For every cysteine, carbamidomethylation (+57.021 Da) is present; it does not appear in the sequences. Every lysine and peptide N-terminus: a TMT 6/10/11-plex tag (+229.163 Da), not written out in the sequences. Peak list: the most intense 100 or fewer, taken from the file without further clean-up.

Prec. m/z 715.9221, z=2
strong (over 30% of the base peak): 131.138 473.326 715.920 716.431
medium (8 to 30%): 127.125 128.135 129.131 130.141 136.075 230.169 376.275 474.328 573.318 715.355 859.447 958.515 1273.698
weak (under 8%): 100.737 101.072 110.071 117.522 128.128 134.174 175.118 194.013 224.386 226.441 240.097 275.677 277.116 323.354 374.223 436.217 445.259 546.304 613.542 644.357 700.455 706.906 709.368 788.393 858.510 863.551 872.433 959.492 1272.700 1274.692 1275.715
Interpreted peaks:
* 376.275 = y1
* 473.326 = y2
* 700.455 = y5
* 374.223 = b2
* 445.259 = b3
* 573.318 = b4
* 644.357 = b5
* 859.447 = b8
* 958.515 = b9
* 715.920 = precursor++
* 101.072 = immonium Q
* 230.169 = whole tag
* 127.125 = reporter
* 128.128 = reporter
* 128.135 = reporter
* 129.131 = reporter
* 130.141 = reporter
* 131.138 = reporter
* 474.328 = y2 isotope
Likeliest peptide: GSAQASGAVPK [99%]
Modified residues: only the fixed ones
Monoisotopic mass: 1429.8295 Da
Backbone bonds with an ion: 8 of 10
Protein match: Microspherule protein 1 (MCRS1, A0A1L1RIR0)
Protein positions: 87-97
Order taken from the database: G1-S2, G7-A8

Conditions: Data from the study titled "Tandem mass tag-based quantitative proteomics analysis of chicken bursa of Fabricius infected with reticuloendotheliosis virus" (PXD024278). This one is from Gallus gallus. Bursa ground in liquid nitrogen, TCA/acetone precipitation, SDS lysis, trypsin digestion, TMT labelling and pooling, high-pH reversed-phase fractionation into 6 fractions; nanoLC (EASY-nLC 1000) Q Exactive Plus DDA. enzyme=trypsin. The mass spectrometer used was Q Exactive Plus, with HCD as the fragmentation method.